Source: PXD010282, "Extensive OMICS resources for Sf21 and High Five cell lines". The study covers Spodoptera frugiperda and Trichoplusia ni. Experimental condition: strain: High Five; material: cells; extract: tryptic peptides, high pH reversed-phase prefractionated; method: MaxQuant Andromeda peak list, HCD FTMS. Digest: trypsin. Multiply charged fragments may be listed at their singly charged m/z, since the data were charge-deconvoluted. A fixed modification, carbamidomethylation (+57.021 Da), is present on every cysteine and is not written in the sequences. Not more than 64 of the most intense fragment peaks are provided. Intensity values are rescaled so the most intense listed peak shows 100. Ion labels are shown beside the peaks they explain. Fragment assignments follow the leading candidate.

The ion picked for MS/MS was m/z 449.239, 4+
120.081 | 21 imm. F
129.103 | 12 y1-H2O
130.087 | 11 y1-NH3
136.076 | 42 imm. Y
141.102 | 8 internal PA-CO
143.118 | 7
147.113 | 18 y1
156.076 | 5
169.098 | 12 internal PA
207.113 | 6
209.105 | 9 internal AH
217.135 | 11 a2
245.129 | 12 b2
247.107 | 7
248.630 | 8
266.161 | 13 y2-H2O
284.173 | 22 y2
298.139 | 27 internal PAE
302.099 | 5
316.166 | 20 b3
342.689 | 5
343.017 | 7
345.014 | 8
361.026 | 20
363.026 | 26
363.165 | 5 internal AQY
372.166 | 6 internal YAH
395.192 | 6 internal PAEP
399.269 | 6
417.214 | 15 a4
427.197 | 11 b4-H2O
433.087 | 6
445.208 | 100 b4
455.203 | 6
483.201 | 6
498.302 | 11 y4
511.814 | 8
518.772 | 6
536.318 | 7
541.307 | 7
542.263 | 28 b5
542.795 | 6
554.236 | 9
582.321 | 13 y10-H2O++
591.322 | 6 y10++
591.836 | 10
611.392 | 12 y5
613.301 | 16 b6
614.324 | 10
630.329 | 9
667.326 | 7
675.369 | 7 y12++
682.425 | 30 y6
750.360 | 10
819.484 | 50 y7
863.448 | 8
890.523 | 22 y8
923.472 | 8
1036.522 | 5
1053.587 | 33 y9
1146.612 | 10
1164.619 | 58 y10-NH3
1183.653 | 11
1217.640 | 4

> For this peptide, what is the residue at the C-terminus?
K, lysine.

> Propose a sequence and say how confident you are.
FPAEPAQYAHALTLHK (98%)

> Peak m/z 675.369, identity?
m/z 675.369, ion y12++, the last 12 residues (PAQYAHALTLHK), charge 2+.

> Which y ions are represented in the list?
y1, y2, y4, y5, y6, y7, y8, y9, y10 and y12.

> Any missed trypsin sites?
Missed cleavages: none.

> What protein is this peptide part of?
Uncharacterized protein LOC113508750 (LOC113508750, A0A7E5X346, Trichoplusia ni), residues 84 to 99.